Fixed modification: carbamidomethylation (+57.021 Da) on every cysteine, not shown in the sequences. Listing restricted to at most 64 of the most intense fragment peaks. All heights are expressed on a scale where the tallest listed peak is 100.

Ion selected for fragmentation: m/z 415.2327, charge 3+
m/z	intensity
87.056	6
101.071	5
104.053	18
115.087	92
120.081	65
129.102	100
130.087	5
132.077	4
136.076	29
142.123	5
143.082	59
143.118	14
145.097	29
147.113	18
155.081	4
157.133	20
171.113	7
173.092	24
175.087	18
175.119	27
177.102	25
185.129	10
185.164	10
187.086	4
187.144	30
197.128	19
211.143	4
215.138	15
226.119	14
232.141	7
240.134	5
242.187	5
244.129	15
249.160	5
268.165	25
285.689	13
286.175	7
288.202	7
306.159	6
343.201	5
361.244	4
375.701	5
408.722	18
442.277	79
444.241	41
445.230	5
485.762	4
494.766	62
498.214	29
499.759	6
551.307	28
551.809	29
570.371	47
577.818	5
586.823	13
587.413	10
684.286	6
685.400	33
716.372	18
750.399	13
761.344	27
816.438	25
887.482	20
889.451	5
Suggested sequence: AALTAMDKPLGR 99%
Formula: C53H94N16O16S; Mass error: +0.7 ppm; Explained intensity: 65%; Bond coverage: 10 of 11; Taxon: Homo sapiens; Observed mass: 1242.676 Da; Order not shown by the fragments: P9-L10
Annotation:
87.056	6	?
101.071	5	?
104.053	18	Imm-M
115.087	92	a2
120.081	65	?
129.102	100	?
130.087	5	?
132.077	4	?
136.076	29	?
142.123	5	?
143.082	59	b2
143.118	14	int LG-CO
145.097	29	int TA-CO
147.113	18	?
155.081	4	int TA-H2O
157.133	20	int AL-CO
171.113	7	int LG
173.092	24	int TA
175.087	18	?
175.119	27	y1
177.102	25	?
185.129	10	int AL
185.164	10	?
187.086	4	?
187.144	30	int LT-CO
197.128	19	int LT-H2O
211.143	4	int PL
215.138	15	int LT
226.119	14	?
232.141	7	y2
240.134	5	?
242.187	5	?
244.129	15	int DK
249.160	5	?
268.165	25	int PLG
285.689	13	y5²⁺
286.175	7	int ALT
288.202	7	?
306.159	6	?
343.201	5	y6²⁺
361.244	4	?
375.701	5	?
408.722	18	y7²⁺
442.277	79	y4
444.241	41	y8²⁺
445.230	5	?
485.762	4	y9-H2O²⁺
494.766	62	y9²⁺
498.214	29	?
499.759	6	?
551.307	28	y10²⁺
551.809	29	y10²⁺ iso1
570.371	47	y5
577.818	5	y11-H2O²⁺
586.823	13	y11²⁺
587.413	10	?
684.286	6	?
685.400	33	y6
716.372	18	?
750.399	13	?
761.344	27	?
816.438	25	y7
887.482	20	y8
889.451	5	?

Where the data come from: Biological source: Homo sapiens. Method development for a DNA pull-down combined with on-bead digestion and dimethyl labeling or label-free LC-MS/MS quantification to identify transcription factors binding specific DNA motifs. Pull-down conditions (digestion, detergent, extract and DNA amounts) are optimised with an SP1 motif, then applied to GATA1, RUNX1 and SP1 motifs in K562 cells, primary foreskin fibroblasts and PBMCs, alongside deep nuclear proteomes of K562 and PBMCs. Tandem mass spectra were obtained by HCD.